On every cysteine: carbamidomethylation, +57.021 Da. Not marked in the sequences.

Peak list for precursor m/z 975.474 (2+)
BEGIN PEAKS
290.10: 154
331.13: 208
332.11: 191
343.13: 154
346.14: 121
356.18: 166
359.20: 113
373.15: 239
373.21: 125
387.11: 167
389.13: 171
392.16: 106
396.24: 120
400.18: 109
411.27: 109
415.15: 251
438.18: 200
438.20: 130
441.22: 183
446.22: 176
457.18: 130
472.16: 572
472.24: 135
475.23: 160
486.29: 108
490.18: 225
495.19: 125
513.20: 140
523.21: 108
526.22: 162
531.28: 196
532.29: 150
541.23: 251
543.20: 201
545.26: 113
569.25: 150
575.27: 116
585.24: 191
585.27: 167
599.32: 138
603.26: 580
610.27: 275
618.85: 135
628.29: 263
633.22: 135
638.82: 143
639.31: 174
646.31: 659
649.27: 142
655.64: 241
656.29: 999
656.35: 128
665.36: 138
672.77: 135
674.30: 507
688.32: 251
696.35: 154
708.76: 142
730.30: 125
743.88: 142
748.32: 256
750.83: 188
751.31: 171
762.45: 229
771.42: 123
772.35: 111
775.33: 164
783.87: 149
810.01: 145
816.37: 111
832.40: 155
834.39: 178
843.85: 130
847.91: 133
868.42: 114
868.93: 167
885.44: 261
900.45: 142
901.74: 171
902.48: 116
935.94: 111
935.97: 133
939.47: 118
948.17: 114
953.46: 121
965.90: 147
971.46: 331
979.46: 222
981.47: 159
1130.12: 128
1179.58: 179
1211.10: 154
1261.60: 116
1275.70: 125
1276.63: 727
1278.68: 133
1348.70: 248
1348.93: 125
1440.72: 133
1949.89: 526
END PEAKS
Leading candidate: ESDTGLAPISFWDVAADR (99%)
Formula: C86H128N22O30; Calculated monoisotopic mass: 1948.9167 Da; Explained intensity: 33%; Taxon: Schizosaccharomyces pombe
Peak identities: 332.11 is b3; 415.15 is b4-H2O; 472.16 is b5-H2O; 490.18 is b5; 531.28 is y5; 585.24 is b6-H2O; 603.26 is b6; 628.29 is y6-H2O; 638.82 is y11^2; 646.31 is y6; 656.29 is b7-H2O; 674.30 is b7; 832.40 is y7; 953.46 is b10-H2O; 971.46 is b10; 979.46 is y8; 1179.58 is y10; 1276.63 is y11

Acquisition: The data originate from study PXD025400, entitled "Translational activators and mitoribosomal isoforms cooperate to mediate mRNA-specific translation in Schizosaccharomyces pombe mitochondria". This one is from Schizosaccharomyces pombe 927. The sample: material: mitochondria; extract: anti-cMyc immunoprecipitate. Proteolysis: trypsin. The instrument was timsTOF Pro.